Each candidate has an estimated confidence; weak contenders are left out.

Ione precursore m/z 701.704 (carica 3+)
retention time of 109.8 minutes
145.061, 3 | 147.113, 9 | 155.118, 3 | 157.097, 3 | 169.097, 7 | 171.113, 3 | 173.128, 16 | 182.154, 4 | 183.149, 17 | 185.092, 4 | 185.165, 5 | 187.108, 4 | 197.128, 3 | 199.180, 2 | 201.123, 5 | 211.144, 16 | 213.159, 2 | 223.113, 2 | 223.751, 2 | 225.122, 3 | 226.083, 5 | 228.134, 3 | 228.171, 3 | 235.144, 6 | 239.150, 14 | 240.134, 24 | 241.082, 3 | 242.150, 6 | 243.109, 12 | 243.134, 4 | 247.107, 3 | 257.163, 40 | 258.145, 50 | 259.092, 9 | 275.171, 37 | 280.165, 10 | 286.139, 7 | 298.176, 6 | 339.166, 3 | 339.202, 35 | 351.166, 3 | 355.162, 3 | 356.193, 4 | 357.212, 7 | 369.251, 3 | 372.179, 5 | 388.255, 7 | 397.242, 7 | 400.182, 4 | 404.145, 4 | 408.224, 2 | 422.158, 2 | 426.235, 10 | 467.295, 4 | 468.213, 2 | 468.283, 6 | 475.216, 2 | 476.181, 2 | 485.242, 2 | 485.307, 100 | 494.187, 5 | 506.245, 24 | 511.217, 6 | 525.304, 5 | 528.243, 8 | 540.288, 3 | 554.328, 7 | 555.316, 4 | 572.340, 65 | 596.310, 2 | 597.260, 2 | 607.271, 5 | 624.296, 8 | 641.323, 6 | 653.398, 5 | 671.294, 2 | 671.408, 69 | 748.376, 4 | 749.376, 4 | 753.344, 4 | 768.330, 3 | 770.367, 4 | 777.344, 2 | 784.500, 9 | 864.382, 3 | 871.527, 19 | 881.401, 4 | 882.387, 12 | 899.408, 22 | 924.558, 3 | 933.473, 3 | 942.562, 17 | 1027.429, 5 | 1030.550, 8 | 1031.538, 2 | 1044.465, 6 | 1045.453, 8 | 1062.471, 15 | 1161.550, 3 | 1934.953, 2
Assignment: DGLNQIEEYVASIVSPIQK, 99%
Modified residues: none
Chemical formula: C93H151N23O32
Calculated monoisotopic mass: 2102.0895 Da
Cleavages seen: 16 of 18
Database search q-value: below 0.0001
Protein match: Tryptophan synthase alpha chain (trpA, A0A0B6AB68)
Organism: Priestia megaterium
Order not shown by the fragments: D1-L3
Identified fragments: y1 (147.113) | y2 (275.171) | y3 (388.255) | y4 (485.307) | y5 (572.340) | y6 (671.408) | y7 (784.500) | y8 (871.527) | y9 (942.562) | b3 (286.139) | b4 (400.182) | b5 (528.243) | b6 (641.323) | b7 (770.367) | b8 (899.408) | b9 (1062.471) | b10 (1161.550) | y2-H2O (257.163) | y4-H2O (467.295) | y4-NH3 (468.283) | y5-H2O (554.328) | y5-NH3 (555.316) | y6-H2O (653.398) | y9-H2O (924.558) | b5-NH3 (511.217) | b6-NH3 (624.296) | b7-NH3 (753.344) | b8-H2O (881.401) | b8-NH3 (882.387) | b9-H2O (1044.465) | b9-NH3 (1045.453) | a2 (145.061) | a3 (258.145) | internal-SP-CO (157.097) | internal-VS-H2O (169.097) | internal-GL (171.113) | internal-SI-CO (173.128) | internal-PI-CO (183.149) | internal-SP (185.092) | internal-IV-CO (185.165) | internal-VS (187.108) | internal-SI (201.123) | internal-PI (211.144) | internal-IV (213.159) | internal-IE-H2O (225.122) | internal-LN (228.134) | internal-EE-H2O (241.082) | internal-QI (242.150) | internal-NQ (243.109) | internal-IE (243.134) | internal-EE (259.092) | internal-SPI-H2O (280.165) | internal-SPI (298.176) | internal-PIQ (339.202) | internal-LNQ (356.193) | internal-IEE (372.179) | internal-IVSP (397.242) | internal-EEY-H2O (404.145) | internal-EEY (422.158) | internal-SPIQ (426.235)

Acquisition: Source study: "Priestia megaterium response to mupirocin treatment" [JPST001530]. The sample derives from Priestia megaterium NBRC 15308 = ATCC 14581. Conditions of this sample: strain: NBRC 15308 (ATCC 14581). The digest was prepared with trypsin. Analysis was carried out on Q Exactive.